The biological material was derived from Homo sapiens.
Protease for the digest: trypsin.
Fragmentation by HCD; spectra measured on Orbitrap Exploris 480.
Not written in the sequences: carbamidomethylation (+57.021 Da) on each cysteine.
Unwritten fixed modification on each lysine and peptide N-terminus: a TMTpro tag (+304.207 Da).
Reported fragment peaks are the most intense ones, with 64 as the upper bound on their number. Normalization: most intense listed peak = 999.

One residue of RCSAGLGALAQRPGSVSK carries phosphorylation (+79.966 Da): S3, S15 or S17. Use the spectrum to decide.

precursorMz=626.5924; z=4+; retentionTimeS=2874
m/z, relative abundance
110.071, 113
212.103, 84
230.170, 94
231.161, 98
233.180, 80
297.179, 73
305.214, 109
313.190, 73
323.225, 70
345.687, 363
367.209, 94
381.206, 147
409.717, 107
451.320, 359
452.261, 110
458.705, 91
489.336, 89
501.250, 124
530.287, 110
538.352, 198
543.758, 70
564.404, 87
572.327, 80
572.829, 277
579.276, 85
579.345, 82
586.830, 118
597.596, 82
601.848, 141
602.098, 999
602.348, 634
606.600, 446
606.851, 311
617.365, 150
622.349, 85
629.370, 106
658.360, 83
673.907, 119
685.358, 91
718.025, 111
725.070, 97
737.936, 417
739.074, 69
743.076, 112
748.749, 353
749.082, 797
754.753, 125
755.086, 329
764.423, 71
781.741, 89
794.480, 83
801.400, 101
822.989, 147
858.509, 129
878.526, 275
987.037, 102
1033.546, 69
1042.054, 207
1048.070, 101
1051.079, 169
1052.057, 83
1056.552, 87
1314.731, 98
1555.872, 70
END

The modification is on S3: RCS(+79.97)AGLGALAQRPGSVSK. Judged by y9²⁺ at 617.365, y12²⁺ at 737.936 and y6 at 878.526, the fit is to S3 and not to S15. What is seen for y2 at 538.352, y12²⁺ at 737.936 and y6 at 878.526 fits S3 and does not fit S17.

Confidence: firm
Identified fragments:
b1²⁺: 231.161
whole tag: 305.214
b3-H3PO4²⁺: 345.687
b4-H3PO4²⁺: 381.206
b5-H3PO4²⁺: 409.717
y1: 451.320
b5²⁺: 458.705
b8-H3PO4²⁺: 530.287
y2: 538.352
b7²⁺: 543.758
b8²⁺: 579.276
b9-H3PO4²⁺: 586.830
prec-H3PO4⁴⁺: 602.098
prec-H3PO4⁴⁺+i: 602.348
y9²⁺: 617.365
b10-H3PO4²⁺: 622.349
y10²⁺: 673.907
y12²⁺: 737.936
b12-H3PO4²⁺: 764.423
y13²⁺: 794.480
y14²⁺: 822.989
y15²⁺: 858.509
y6: 878.526